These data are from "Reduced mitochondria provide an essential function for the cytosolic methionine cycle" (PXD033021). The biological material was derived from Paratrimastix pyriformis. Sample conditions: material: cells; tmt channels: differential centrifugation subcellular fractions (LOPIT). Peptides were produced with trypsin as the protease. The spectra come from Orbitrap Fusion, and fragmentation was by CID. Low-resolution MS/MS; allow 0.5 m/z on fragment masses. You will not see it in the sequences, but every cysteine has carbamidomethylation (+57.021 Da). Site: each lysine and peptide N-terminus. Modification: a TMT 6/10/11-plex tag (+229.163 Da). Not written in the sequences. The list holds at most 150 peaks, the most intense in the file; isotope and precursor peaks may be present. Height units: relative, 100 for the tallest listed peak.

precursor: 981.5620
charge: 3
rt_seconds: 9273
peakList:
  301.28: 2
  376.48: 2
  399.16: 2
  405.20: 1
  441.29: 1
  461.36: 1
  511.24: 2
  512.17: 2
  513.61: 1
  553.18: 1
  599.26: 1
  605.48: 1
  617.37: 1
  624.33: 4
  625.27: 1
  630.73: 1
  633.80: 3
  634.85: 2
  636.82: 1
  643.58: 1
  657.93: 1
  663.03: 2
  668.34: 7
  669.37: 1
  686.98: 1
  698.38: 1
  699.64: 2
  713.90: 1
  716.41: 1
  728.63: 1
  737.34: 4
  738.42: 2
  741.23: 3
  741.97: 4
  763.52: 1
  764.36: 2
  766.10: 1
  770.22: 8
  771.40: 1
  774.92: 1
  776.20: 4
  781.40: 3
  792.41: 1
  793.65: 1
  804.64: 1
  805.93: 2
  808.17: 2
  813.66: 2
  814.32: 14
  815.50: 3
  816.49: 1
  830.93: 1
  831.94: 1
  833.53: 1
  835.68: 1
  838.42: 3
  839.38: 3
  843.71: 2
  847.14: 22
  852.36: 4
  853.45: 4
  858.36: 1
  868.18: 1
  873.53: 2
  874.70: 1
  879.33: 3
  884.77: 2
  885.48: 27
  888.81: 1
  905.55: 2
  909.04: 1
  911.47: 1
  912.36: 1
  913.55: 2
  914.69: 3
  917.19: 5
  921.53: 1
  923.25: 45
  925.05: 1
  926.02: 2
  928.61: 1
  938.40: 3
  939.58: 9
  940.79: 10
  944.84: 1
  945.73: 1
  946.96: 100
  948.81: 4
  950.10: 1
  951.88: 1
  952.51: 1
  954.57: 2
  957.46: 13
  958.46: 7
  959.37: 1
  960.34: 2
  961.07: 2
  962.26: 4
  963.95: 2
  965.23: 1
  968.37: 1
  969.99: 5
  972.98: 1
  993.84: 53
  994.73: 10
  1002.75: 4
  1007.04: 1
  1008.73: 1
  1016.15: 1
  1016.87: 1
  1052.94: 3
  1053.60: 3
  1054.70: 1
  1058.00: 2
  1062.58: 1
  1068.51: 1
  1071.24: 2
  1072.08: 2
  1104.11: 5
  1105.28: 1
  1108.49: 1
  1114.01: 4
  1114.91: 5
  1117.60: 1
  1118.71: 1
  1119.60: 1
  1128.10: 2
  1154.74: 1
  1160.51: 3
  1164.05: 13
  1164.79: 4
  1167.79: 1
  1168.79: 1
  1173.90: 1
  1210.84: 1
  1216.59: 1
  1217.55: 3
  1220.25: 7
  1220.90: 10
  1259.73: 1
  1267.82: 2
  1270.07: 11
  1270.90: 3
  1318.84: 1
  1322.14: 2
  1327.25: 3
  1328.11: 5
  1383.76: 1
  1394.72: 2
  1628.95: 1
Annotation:
957.46,y10
1002.75,y17++
511.24,b3
624.33,b4
737.34,b5
838.42,b6
939.58,b7
993.84,b14++
1164.05,b18++
1220.25,b19++
1270.07,b20++
1327.25,b21++
625.27,b4 isotope
738.42,b5 isotope
958.46,y10 isotope
Sequences that fit:
* APILITTPMVQSM(+15.99)KPGSVIVDLAS | 95%
Modified residues: oxidation on M13
Molecular formula: C126[13C]8H230N28[15N]2O38S2
Share of listed intensity explained: 22%
Backbone bonds with an ion: 10 of 23
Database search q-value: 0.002
Organism: Paratrimastix pyriformis
Neutral mass: 2941.664 Da
Peptide ends: one end was not made by the enzyme
Residues the ladder does not order: A1-I3, P8-K14, P15-V18, L22-S24